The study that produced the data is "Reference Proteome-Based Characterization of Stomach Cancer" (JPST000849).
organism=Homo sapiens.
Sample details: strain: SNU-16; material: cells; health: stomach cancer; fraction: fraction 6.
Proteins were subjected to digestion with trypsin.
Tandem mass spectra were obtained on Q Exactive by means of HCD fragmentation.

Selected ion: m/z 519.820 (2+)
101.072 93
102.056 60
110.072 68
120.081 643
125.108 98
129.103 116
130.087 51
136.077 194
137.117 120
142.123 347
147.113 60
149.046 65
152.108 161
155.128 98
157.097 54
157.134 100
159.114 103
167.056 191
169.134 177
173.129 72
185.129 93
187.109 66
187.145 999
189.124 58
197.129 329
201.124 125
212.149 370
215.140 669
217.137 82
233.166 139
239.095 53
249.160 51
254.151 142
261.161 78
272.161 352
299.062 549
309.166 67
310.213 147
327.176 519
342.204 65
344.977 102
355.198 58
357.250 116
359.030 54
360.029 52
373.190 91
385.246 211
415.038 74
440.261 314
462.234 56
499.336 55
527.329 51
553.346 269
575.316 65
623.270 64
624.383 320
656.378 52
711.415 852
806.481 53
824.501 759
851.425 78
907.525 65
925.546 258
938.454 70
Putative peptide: LTLSALLDGK(+8) - low, 50%; else LTLSALIDGK(+8) - low, 50%
I/L variants: identical fragment masses.
Neutral mass: 1037.625 Da
Peak annotations (top candidate):
137.117: y1-H2O
155.128: y1
157.134: AL-CO internal
173.129: LS-CO internal
185.129: AL internal
187.145: a2
197.129: b2-H2O
201.124: LS internal
212.149: y2
215.140: b2
254.151: LSA-H2O internal
272.161: LSA internal
309.166: y3-H2O
310.213: b3-H2O
327.176: y3
342.204: LLD internal
385.246: LSAL internal
440.261: y4
553.346: y5
624.383: y6
711.415: y7
824.501: y8
925.546: y9